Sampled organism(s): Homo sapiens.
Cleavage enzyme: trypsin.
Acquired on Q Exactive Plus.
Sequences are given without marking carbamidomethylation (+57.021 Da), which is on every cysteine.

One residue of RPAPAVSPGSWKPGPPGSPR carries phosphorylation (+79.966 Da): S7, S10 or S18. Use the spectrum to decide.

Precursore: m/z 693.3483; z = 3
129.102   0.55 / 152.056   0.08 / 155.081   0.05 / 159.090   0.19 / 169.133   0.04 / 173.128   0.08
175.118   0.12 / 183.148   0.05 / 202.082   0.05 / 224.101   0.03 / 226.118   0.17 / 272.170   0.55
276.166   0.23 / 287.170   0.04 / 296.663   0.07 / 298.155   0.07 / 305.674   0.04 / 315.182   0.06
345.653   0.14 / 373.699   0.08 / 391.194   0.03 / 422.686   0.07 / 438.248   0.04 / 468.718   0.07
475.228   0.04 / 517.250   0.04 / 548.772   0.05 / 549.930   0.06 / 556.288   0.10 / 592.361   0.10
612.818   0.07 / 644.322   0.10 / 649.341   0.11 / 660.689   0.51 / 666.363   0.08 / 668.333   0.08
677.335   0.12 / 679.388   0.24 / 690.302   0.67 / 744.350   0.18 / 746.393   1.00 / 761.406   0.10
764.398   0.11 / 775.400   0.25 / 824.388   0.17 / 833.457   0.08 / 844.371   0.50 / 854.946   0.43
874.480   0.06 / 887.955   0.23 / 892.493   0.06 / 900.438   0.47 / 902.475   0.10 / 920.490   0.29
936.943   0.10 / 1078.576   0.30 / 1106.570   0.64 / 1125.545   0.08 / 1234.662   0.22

The evidence from y6 at 690.302, y8 at 844.371 and b11 at 1106.570 fits S18 and not S10. Ion evidence (y6 at 690.302, y8 at 844.371 and b11 at 1106.570) fits S18, not S7. It sits on S18: RPAPAVSPGSWKPGPPGS[Phospho]PR.

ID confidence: 99%
Peaks accounted for:
mz,ion
155.081,int PG
159.090,Imm-W
175.118,y1
272.170,y2
296.663,y6-H3PO4++
315.182,int WK
345.653,y6++
373.699,y8-H3PO4++
422.686,y8++
556.288,int PGSWK
592.361,b6
649.341,y7-H3PO4
660.689,precursor-H3PO4+++
666.363,b13++
679.388,b7
690.302,y6
746.393,y8-H3PO4
833.457,b9
844.371,y8
854.946,b18-H3PO4++
874.480,y9-H3PO4
892.493,a10
902.475,b10-H2O
920.490,b10
1078.576,a11
1106.570,b11
1234.662,b12